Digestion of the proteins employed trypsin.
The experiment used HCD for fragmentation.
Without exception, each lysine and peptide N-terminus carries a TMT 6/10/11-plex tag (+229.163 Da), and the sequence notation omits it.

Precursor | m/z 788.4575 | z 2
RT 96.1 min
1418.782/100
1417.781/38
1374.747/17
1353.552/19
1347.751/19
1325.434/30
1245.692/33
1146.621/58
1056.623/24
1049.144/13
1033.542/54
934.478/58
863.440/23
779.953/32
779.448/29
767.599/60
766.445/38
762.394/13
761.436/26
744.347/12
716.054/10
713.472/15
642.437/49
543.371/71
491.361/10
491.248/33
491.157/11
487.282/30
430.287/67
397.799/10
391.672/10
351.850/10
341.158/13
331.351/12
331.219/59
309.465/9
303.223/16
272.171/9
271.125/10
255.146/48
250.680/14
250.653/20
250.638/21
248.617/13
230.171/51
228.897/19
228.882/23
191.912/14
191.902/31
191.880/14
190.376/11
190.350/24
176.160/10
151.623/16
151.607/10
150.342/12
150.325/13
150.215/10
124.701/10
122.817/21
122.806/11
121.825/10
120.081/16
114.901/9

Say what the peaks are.
272.17 [y2], 762.39 [y8], 863.44 [y9], 934.48 [y10], 1033.54 [y11], 1146.62 [y12], 1245.69 [y13], 331.22 [b1], 430.29 [b2], 543.37 [b3], 642.44 [b4], 713.47 [b5], 1056.62 [b10], 255.15 [y2-17], 303.22 [a1], 779.45 [parent-18(2+)], 779.95 [parent-17(2+)], 120.08 [F immonium], 230.17 [cleaved tag]

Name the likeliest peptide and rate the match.
1. TVIVATGGGAFTPR: high